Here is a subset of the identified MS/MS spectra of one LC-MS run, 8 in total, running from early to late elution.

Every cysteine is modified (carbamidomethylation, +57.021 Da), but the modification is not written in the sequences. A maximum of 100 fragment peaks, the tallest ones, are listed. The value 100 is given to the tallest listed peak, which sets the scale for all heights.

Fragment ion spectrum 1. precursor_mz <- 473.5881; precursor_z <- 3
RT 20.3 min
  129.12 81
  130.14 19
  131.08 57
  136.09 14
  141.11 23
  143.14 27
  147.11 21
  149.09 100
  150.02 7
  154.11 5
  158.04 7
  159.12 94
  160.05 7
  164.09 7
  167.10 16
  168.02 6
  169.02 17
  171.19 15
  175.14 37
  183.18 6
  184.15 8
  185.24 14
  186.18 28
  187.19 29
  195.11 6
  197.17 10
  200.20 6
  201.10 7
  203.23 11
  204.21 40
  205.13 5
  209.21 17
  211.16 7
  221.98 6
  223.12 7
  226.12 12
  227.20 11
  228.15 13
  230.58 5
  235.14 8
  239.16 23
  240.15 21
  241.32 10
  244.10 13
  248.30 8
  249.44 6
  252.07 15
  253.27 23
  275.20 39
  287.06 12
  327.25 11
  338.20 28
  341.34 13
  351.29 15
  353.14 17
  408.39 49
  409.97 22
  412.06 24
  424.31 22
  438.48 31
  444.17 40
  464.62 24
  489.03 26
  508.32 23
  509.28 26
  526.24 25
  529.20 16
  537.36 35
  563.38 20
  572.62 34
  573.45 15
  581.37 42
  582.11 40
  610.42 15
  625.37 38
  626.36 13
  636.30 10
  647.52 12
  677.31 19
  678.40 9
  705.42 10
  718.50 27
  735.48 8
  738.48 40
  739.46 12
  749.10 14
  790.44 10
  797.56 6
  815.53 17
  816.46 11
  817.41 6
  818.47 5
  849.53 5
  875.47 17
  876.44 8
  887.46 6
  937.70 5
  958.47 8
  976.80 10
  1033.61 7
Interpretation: ASVANTHIVNHAGK [99%]
Mass error: -0.1 ppm; Intensity explained: 38%; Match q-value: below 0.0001; Protein match: Dioxygenase (MSMEI_6064, I7FMG4); Measured neutral mass: 1417.742 Da
Peak labels:
  159.12 b2
  129.12 y1-18
  131.08 a2
  581.37 y11(2+)
  204.21 y2
  738.48 y7
  275.20 y3
  625.37 y6
  572.62 b11(2+) or y11-18(2+)
  438.48 y8(2+)
  186.18 y2-18
  489.03 y9(2+)
  509.28 y5-17
  526.24 y5
  508.32 y5-18
  141.11 b2-18
  147.11 y1
  875.47 y8
  626.36 y6 13C
  341.34 b7(2+)
  739.46 y7 13C
  876.44 y8 13C

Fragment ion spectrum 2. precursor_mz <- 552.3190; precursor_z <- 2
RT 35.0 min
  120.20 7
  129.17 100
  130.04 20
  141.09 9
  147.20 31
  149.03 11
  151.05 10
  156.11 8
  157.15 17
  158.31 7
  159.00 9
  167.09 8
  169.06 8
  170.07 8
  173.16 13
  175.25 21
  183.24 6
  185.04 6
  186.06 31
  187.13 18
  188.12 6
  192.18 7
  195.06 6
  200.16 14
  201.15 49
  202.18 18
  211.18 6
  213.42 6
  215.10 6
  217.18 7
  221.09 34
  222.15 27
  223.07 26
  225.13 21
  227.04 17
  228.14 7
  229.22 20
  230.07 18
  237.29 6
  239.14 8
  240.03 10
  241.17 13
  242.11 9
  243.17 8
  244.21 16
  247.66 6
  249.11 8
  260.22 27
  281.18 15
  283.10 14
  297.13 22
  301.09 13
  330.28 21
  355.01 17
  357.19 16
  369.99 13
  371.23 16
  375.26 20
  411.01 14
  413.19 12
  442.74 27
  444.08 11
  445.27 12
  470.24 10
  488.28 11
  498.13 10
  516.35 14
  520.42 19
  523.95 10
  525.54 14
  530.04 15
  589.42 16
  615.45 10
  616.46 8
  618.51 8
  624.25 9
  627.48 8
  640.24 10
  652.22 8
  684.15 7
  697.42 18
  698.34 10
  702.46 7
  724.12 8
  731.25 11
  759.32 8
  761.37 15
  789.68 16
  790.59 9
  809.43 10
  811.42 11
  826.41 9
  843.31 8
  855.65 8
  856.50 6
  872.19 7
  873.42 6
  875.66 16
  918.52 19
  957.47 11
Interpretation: GKESITLDLK [99%]
Mass error: +0.1 ppm; Intensity explained: 24%; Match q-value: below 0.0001; Protein match: L-carnitine dehydratase/bile acid-inducible protein F (MSMEG_4834, A0R1Q2); Measured neutral mass: 1102.623 Da
Peak labels:
  129.17 y1-18
  147.20 y1
  186.06 b2
  260.22 y2
  297.13 b3-18
  375.26 y3
  918.52 y8
  357.19 y3-18
  589.42 y5
  957.47 b9
  488.28 y4
  523.95 y9(2+)
  826.41 b8-18
  169.06 b2-17
  702.46 y6

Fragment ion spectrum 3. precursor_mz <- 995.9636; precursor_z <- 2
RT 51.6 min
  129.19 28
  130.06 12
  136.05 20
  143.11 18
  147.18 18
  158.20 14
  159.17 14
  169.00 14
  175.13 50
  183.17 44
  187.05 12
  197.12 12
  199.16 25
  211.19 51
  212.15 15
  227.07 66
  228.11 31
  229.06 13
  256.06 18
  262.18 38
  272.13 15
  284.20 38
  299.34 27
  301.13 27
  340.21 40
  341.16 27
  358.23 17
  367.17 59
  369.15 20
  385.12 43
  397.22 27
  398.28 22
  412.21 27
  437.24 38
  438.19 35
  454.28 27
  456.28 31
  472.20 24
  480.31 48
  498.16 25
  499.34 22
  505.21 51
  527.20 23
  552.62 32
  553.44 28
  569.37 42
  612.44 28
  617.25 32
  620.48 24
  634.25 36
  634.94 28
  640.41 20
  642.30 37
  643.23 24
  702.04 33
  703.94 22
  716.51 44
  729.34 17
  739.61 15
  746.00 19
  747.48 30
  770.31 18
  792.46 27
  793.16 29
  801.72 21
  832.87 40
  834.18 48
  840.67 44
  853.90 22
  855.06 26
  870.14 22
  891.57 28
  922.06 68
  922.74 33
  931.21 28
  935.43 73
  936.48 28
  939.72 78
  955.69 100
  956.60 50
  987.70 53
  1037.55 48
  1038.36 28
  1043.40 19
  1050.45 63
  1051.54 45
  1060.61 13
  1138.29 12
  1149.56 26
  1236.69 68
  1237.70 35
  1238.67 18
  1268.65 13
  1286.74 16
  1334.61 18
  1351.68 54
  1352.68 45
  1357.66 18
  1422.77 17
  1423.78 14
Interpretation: LPEGTAADSVDTSLENESR [99%]
Mass error: -0.0 ppm; Intensity explained: 37%; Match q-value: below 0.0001; Protein match: NAD-specific glutamate dehydrogenase (gdh, A0R1C2); Measured neutral mass: 1989.913 Da
Peak labels:
  939.72 y18(2+)
  935.43 y8
  1236.69 y11
  1050.45 y9
  1351.68 y12
  505.21 y4
  211.19 b2
  175.13 y1
  480.31 b5-18
  1051.54 y9 13C
  1352.68 y12 13C
  183.17 a2
  569.37 b6
  340.21 b3
  262.18 y2
  634.25 y5
  1237.70 y11 13C
  747.48 y6 or y14(2+)
  936.48 y8 13C
  612.44 a7
  397.22 b4
  1149.56 y10
  498.16 b5
  369.15 a4
  640.41 b7
  1334.61 y12-17
  1357.66 b14
  729.34 y6-18
  1422.77 y13
  1423.78 y13 13C

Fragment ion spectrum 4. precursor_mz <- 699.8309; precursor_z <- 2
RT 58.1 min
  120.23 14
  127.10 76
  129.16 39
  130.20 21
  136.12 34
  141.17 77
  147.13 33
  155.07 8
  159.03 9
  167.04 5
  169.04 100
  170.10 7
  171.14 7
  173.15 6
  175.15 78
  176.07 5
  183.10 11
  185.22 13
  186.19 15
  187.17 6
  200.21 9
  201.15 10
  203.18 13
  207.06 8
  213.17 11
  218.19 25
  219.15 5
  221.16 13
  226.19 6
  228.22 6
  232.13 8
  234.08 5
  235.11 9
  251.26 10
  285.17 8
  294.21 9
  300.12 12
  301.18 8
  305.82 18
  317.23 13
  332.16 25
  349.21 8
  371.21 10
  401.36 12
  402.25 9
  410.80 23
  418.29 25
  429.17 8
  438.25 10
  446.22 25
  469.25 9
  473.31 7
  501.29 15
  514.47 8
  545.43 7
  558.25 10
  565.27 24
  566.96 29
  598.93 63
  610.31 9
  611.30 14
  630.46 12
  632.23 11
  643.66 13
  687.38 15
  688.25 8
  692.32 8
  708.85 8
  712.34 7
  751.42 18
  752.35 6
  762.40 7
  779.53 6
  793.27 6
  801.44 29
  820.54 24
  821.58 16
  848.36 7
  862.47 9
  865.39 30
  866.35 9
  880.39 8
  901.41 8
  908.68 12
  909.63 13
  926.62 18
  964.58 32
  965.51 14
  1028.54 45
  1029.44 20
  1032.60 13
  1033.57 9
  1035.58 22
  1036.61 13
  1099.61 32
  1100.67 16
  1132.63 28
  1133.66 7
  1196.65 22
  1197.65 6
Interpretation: AMPAYNWM[+15.9949]TVAK [99%]
Mass error: +0.0 ppm; Intensity explained: 36%; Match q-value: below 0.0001; Protein match: Enoyl-[acyl-carrier-protein] reductase [NADH] (inhA, P42829); Measured neutral mass: 1397.647 Da
Peak labels:
  175.15 a2
  598.93 y10(2+)
  1028.54 y8
  129.16 y1-18
  136.12 imm(Y)
  147.13 y1
  1099.61 y9
  865.39 y7
  418.29 y4
  218.19 y2
  565.27 y5
  1196.65 y10
  1029.44 y8 13C
  751.42 y6
  1100.67 y9 13C
  203.18 b2
  317.23 y3
  300.12 b3
  201.15 y2-17
  371.21 b4
  866.35 y7 13C
  200.21 y2-18
  159.03 imm(W)
  848.36 y7-17
  752.35 y6 13C
  1197.65 y10 13C

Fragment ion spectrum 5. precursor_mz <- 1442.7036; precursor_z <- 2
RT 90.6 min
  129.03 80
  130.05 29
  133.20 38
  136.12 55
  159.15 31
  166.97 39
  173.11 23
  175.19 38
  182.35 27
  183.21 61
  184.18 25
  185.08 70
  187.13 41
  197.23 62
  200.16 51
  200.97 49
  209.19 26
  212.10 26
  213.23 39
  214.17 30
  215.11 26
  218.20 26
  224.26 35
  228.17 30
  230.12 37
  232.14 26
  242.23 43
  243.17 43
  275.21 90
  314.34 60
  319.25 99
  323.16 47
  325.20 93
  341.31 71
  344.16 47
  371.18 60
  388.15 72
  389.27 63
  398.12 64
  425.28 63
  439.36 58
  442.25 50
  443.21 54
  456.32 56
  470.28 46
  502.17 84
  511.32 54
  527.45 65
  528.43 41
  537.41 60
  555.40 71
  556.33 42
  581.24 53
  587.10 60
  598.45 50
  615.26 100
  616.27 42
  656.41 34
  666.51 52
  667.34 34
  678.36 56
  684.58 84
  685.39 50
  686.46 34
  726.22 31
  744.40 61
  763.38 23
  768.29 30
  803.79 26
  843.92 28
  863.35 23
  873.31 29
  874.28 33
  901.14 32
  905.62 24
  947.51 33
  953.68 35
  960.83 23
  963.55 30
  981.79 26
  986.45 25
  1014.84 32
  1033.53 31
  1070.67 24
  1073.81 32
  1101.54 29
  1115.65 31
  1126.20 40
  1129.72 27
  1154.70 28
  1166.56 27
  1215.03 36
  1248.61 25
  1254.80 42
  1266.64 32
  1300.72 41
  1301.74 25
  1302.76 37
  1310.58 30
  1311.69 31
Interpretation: KIVTIEPSLSTEGNNWEIEYFDSGR [99%]
Mass error: -0.0 ppm; Intensity explained: 22%; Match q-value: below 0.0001; Protein match: NUDIX hydrolase (MSMEI_1017, I7FIX8); Measured neutral mass: 2883.393 Da
Peak labels:
  319.25 y3
  684.58 b6
  555.40 b5
  341.31 b3
  744.40 y6
  537.41 b5-18
  136.12 imm(Y)
  581.24 y5
  666.51 b6-18
  442.25 b4
  242.23 b2
  175.19 y1
  224.26 b2-18
  1115.65 y9
  159.15 imm(W)
  963.55 b9-18
  873.31 y7
  232.14 y2
  981.79 b9
  986.45 y8

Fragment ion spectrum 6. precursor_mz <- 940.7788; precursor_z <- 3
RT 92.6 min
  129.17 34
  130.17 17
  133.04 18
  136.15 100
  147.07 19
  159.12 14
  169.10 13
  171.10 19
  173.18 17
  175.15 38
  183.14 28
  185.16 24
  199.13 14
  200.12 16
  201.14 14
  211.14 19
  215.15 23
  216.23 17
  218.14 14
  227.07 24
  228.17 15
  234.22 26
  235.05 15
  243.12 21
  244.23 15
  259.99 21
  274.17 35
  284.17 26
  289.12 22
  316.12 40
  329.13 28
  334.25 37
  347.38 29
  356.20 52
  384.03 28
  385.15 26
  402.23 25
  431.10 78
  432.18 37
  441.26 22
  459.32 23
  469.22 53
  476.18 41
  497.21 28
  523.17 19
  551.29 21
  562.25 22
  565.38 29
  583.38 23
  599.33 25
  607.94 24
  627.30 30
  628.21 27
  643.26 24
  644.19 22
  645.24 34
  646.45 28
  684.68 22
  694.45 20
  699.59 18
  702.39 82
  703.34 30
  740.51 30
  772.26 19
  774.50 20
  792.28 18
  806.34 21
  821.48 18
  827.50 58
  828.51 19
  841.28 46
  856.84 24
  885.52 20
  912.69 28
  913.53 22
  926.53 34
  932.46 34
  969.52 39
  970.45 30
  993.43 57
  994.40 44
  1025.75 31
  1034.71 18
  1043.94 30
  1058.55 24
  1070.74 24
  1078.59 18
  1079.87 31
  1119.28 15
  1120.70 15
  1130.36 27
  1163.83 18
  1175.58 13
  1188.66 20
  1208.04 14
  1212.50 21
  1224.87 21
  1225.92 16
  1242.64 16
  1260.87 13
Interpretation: LGYYLGGYGCTTCIGNTGPLPEEISK [90%]
Mass error: -0.0 ppm; Intensity explained: 24%; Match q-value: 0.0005; Protein match: Aconitate hydratase A (acnA, A0QX20); Measured neutral mass: 2819.315 Da
Peak labels:
  136.15 imm(Y)
  702.39 y6
  476.18 y4
  316.12 b3-18
  969.52 y9
  334.25 b3
  926.53 b17(2+)
  129.17 y1-18
  970.45 y9 13C
  703.34 y6 13C
  347.38 y3
  912.69 y8
  497.21 b4
  234.22 y2
  1070.74 y10
  147.07 y1
  171.10 b2

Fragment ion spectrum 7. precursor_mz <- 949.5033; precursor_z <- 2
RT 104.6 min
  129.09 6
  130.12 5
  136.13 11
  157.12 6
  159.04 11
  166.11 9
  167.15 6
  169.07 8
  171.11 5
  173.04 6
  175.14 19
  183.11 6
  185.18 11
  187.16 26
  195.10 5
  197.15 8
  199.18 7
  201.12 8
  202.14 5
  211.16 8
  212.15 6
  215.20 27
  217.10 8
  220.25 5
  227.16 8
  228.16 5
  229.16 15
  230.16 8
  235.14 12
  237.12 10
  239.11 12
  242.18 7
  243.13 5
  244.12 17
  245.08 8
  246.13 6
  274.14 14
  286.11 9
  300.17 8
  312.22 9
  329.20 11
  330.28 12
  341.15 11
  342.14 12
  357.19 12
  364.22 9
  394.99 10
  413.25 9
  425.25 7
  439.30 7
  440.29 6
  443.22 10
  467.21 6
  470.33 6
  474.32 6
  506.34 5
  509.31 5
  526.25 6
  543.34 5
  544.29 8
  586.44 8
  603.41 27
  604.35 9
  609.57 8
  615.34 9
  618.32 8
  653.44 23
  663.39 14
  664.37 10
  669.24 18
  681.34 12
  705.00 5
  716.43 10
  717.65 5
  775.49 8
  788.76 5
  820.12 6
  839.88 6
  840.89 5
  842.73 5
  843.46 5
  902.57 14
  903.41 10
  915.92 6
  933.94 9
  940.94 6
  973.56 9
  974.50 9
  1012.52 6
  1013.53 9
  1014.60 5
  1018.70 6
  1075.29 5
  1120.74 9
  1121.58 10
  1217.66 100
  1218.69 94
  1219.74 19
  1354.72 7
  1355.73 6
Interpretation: TLLDTHPFAWLPMLSR [99%]
Mass error: +0.0 ppm; Intensity explained: 49%; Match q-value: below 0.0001; Measured neutral mass: 1896.992 Da
Peak labels:
  1217.66 y10
  1218.69 y10 13C
  215.20 b2
  603.41 y5
  187.16 a2
  653.44 a6
  175.14 y1
  244.12 y2-18
  663.39 b6-18
  902.57 y7
  357.19 y3-18
  681.34 b6
  159.04 imm(W)
  443.22 b4
  716.43 y6
  903.41 y7 13C
  973.56 y8
  1120.74 y9
  604.35 y5 13C
  586.44 y5-17
  609.57 y10(2+)
  300.17 a3
  544.29 b5
  197.15 b2-18
  1354.72 y11
  425.25 b4-18
  1355.73 y11 13C
  157.12 y1-18
  526.25 b5-18
  506.34 y4

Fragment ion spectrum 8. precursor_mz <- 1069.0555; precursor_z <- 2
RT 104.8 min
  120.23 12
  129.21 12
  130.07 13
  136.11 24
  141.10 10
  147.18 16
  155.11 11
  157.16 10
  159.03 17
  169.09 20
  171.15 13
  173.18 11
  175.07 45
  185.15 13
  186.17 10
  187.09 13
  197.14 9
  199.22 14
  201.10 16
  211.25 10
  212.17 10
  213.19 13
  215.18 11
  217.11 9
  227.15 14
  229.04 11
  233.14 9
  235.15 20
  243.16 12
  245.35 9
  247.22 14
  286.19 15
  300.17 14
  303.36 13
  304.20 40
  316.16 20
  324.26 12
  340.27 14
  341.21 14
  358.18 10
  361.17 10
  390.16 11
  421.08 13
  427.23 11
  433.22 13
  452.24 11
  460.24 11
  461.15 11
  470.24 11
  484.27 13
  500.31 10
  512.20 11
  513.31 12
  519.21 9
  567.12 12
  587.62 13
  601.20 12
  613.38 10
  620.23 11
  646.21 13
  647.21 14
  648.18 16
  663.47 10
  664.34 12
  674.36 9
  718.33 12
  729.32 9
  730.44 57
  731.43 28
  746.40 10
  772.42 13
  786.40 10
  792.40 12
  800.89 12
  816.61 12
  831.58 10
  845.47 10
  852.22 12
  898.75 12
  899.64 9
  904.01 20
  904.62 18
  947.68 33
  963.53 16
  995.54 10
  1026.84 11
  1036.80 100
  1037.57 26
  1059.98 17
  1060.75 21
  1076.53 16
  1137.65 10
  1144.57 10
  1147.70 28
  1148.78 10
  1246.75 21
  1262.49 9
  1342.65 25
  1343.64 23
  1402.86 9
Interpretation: QDPHGEAGVVAIFSEALLAGR [99%]
Mass error: +0.0 ppm; Intensity explained: 23%; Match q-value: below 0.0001; Protein match: UDP-glucose 4-epimerase (MSMEG_6142, A0R5C5); Measured neutral mass: 2136.096 Da
Peak labels:
  175.07 y1
  947.68 y19(2+)
  1147.70 y11
  1246.75 y12
  1059.98 precursor-18(2+)
  1076.53 y10
  963.53 y9
  286.19 y3-17
  227.15 b2-17
  647.21 b6-17
  341.21 b3
  646.21 b6-18
  120.23 imm(F)
  664.34 b6
  718.33 b7-17
  792.40 b8
  816.61 y8
  460.24 b4-18
  1148.78 y11 13C
  1402.86 y14
  729.32 y7

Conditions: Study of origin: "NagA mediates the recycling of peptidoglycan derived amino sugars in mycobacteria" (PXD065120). The sample derives from Mycolicibacterium smegmatis. Sample details: material: whole cells; medium: Middlebrook 7H9; time: mid-exponential phase (OD600 0.8); genotype: wild type. Proteins were digested with trypsin. Mass spectrometer used: Orbitrap Fusion. Low-resolution MS/MS; allow 0.5 m/z on fragment masses.